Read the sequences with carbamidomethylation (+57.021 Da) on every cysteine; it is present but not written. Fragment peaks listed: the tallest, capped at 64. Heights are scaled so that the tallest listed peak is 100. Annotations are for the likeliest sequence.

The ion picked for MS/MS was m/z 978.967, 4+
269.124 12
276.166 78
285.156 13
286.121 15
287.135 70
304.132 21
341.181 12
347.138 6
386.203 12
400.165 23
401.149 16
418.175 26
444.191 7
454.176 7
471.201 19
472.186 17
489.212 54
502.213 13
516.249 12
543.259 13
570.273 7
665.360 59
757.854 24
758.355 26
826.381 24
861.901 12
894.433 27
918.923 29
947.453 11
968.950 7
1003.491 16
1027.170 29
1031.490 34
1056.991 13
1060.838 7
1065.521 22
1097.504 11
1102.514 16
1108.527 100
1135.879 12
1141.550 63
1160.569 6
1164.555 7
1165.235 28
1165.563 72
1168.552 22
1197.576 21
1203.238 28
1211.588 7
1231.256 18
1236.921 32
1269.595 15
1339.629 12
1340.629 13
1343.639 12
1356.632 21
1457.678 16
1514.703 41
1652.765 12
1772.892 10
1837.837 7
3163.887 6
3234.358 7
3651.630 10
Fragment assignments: 269.124 [internal TNA-H2O], 276.166 [y2], 285.156 [internal NAV], 286.121 [b3-H2O], 287.135 [internal TNA], 304.132 [b3], 347.138 [internal MTN], 386.203 [internal TNAV], 400.165 [b4-H2O], 401.149 [b4-NH3], 418.175 [b4], 471.201 [b5-H2O], 472.186 [b5-NH3], 489.212 [b5], 516.249 [y8^2], 570.273 [b6-H2O], 665.360 [y5], 757.854 [y13^2], 758.355 [y13^2 iso1], 826.381 [y14^2], 861.901 [y15^2], 894.433 [y7], 918.923 [y16^2], 947.453 [y24^3], 1031.490 [y8], 1056.991 [y18^2], 1168.552 [y9], 1211.588 [b12-H2O], 1269.595 [y10], 1356.632 [y11], 1457.678 [y12], 1514.703 [y13]
Ranking:
#1 AMTNAVEDAGIRP(ox)EEVTYINAHGTSTHHNDLFETR, 99%
PTMs: oxidation on P13
Elemental formula: C165H254N50O59S
Calculated mass: 3911.8133 Da
Precursor neutral mass: 3911.839 Da
Residues whose order the peaks leave open: A1-T3, V6-I11, R12-T17, Y18-I19, N29-D30, L31-E33, T34-R35

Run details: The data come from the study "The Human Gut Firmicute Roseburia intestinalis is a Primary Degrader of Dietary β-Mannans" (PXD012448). Sample from Roseburia intestinalis L1-82. Sample details: strain: L1-82; genome: PRJNA30005; medium: YCFA with 0.5% acetylated galactoglucomannan; time: mid-exponential phase. For digestion, trypsin was used. MS instrument: Q Exactive | fragmentation: HCD.